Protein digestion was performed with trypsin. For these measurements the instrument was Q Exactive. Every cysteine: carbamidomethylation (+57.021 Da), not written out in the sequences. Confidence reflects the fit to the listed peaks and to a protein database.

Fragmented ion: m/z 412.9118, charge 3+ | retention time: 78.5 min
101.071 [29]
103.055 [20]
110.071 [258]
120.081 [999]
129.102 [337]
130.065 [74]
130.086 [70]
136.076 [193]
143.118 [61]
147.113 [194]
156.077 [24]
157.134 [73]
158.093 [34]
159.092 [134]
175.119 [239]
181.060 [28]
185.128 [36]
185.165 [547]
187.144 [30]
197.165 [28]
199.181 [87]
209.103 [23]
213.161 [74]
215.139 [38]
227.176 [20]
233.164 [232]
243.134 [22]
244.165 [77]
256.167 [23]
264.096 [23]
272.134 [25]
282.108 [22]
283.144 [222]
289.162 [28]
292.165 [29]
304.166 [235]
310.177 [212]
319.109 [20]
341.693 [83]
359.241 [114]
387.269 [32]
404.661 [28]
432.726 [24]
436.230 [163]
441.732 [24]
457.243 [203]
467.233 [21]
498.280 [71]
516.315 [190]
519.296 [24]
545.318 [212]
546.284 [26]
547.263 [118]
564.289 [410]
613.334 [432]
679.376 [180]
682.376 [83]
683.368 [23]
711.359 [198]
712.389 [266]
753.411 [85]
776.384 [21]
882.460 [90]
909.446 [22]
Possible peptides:
  KLLEAHWAIR	99%
PTMs: none
Precursor mass error: -0.2 ppm
Bond coverage: 7 of 9
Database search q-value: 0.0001
Order taken from the database: K1-L2, A8-I9
Interpreted peaks: immonium H (110.071) | y1-NH3 (158.093) | immonium W (159.092) | y1 (175.119) | y5++ (341.693) | y3 (359.241) | y7-H2O++ (432.726) | y7++ (441.732) | y8++ (498.280) | y4 (545.318) | y5 (682.376) | y6 (753.411) | y7 (882.460)